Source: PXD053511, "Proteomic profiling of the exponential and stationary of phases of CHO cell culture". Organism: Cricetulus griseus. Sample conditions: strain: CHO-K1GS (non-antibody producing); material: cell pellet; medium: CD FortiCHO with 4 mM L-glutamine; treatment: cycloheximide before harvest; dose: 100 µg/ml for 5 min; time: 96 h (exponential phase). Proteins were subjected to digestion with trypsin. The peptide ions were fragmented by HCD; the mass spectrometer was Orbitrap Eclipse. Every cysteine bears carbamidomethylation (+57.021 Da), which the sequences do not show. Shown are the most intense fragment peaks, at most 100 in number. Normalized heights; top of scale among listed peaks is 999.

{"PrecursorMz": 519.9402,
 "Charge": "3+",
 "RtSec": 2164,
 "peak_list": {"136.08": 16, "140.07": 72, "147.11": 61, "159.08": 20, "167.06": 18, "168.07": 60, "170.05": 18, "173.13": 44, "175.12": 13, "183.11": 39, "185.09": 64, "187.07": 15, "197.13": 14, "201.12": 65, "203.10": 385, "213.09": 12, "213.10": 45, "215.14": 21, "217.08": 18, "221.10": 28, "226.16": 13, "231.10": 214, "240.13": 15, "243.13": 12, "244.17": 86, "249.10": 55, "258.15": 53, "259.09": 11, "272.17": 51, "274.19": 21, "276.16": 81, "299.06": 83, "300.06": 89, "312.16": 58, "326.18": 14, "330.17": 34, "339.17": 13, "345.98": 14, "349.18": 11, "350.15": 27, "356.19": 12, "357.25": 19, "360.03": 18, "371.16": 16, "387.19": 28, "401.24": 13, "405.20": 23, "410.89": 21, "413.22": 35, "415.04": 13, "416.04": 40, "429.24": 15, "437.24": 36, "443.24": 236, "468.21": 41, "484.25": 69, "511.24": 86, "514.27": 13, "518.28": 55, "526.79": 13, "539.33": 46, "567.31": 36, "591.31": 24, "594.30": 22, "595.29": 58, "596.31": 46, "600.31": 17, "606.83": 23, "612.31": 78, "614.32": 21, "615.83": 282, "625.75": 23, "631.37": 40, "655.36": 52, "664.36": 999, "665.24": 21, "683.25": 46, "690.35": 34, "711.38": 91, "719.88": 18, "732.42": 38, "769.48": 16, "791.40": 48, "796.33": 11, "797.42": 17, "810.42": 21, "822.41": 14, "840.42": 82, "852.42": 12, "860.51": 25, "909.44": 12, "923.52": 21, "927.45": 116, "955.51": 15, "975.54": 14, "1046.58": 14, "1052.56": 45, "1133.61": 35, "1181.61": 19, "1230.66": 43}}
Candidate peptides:
  TEPPSADKTLLEEK | 99%
Mods: none
Mass error: +3.5 ppm
Matched intensity: 57%
Residues the ladder does not order: T1-E2
Assigned peaks:
147.11 → y1
159.08 → SA internal
185.09 → PS internal
187.07 → AD internal
197.13 → TL-H2O internal
203.10 → y3 2+
213.09 → b2-H2O
215.14 → TL internal
231.10 → b2
243.13 → LE internal
258.15 → y2-H2O
259.09 → EE internal
276.16 → y2
371.16 → PSAD internal
387.19 → y3-H2O
405.20 → y3
410.89 → y11 3+
443.24 → y12 3+
468.21 → PPSAD internal
518.28 → y4
567.31 → y10 2+
596.31 → PPSADK internal
606.83 → y11-H2O 2+
615.83 → y11 2+
631.37 → y5
655.36 → y12-H2O 2+
664.36 → y12 2+
719.88 → y13-H2O 2+
732.42 → y6
860.51 → y7
975.54 → y8
1046.58 → y9
1133.61 → y10
1230.66 → y11